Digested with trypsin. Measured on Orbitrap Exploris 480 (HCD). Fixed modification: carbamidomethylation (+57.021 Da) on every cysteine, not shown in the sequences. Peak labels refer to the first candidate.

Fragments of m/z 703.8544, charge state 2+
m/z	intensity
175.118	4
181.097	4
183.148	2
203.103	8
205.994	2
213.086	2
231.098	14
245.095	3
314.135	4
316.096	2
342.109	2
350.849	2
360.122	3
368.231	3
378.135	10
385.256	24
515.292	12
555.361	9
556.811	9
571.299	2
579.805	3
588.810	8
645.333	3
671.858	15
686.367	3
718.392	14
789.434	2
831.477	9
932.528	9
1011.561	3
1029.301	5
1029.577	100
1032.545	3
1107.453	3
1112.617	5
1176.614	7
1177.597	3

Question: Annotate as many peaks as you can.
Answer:
- y9, 1029.577
- y3, 385.256
- p-CH4SO²⁺, 671.858
- b2, 231.098
- y6, 718.392
- y9²⁺, 515.292
- b3, 378.135
- y5, 555.361
- y10-CH4SO²⁺, 556.811
- y7, 831.477
- y8, 932.528
- a2, 203.103
- y10²⁺, 588.810
- y10, 1176.614
- y10-CH4SO, 1112.617
- y1, 175.118
- b3-CH4SO, 314.135
- int M(+15.99)P, 245.095
- y10-H2O²⁺, 579.805
- int PTIM(+31.99)GI, 645.333
- b3-H2O, 360.122
- y9-H2O, 1011.561
- y3-NH3, 368.231
- b2-H2O, 213.086

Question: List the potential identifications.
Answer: TEM(+15.99)PTIM(+31.99)GIPIR (probable)

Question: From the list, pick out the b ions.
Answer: b2 and b3.

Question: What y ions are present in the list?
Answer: y1, y3, y5, y6, y7, y8, y9 and y10.